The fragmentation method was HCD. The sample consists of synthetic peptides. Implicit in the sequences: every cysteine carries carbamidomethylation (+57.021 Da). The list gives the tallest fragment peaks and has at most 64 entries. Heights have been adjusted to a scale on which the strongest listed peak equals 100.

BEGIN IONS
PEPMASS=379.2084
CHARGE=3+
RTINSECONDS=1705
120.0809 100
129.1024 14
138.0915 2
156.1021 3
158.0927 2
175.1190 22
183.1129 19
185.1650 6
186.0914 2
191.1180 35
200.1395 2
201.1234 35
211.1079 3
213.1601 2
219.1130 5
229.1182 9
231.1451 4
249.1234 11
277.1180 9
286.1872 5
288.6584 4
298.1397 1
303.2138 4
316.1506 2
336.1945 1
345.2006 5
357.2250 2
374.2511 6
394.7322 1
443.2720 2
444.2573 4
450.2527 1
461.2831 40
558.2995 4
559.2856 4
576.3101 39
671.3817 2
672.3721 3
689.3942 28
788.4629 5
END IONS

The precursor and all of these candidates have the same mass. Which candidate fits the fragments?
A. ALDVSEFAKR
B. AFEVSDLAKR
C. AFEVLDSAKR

Option C.

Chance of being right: 99%
Assignments: [(120.0809, "imm(F)"), (158.0927, "y1-NH3"), (175.1190, "y1"), (185.1650, "internal-VL-CO"), (191.1180, "a2"), (200.1395, "internal-AK"), (201.1234, "internal-EV-CO"), (211.1079, "internal-EV-H2O"), (213.1601, "internal-VL"), (219.1130, "b2"), (229.1182, "internal-EV"), (231.1451, "y4++"), (249.1234, "internal-FE-CO"), (277.1180, "internal-FE"), (286.1872, "y2-NH3"), (288.6584, "y5++"), (298.1397, "internal-LDS-H2O"), (303.2138, "y2"), (316.1506, "internal-LDS"), (336.1945, "y6-H2O++"), (345.2006, "y6++"), (357.2250, "y3-NH3"), (374.2511, "y3"), (394.7322, "y7++"), (443.2720, "y4-H2O"), (444.2573, "y4-NH3"), (450.2527, "y8-H2O++"), (461.2831, "y4"), (558.2995, "y5-H2O"), (559.2856, "y5-NH3"), (576.3101, "y5"), (671.3817, "y6-H2O"), (672.3721, "y6-NH3"), (689.3942, "y6"), (788.4629, "y7")]